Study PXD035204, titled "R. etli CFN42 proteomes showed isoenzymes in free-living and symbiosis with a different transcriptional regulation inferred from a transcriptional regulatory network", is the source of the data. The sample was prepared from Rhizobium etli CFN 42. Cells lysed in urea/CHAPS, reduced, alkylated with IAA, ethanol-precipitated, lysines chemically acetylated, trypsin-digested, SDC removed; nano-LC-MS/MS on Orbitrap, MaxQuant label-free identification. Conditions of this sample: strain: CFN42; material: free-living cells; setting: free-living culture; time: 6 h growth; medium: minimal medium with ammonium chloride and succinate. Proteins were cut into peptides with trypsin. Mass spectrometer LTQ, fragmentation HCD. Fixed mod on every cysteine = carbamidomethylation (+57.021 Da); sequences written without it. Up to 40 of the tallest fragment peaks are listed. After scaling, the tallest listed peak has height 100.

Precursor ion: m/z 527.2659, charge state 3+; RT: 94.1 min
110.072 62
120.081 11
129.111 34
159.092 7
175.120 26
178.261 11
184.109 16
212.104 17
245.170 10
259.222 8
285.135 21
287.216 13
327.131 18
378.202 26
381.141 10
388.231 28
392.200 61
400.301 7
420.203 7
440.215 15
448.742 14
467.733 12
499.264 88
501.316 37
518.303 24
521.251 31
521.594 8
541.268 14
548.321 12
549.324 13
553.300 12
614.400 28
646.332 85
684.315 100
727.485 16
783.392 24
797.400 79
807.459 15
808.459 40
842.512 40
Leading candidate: RGIGDFHLYTMNR [0.99]
Modified residues: none
Formula: C69H106N22O19S
Theoretical neutral mass: 1578.7725 Da
Intensity explained: 62%
Protein's organism: Rhizobium etli
Observed mass: 1578.776 Da
Assigned peaks: 175.120 (y1) | 420.203 (y3) | 521.251 (y4) | 684.315 (y5) | 797.400 (y6) | 467.733 (y7++) | 541.268 (y8++) | 499.264 (b5) | 646.332 (b6) | 783.392 (b7) | 392.200 (b7++) | 448.742 (b8++) | 184.109 (b4-NH3++) | 521.594 (precursor-NH3+++) | 285.135 (int. FH) | 378.202 (int. LYT) | 110.072 (imm. H) | 120.081 (imm. F)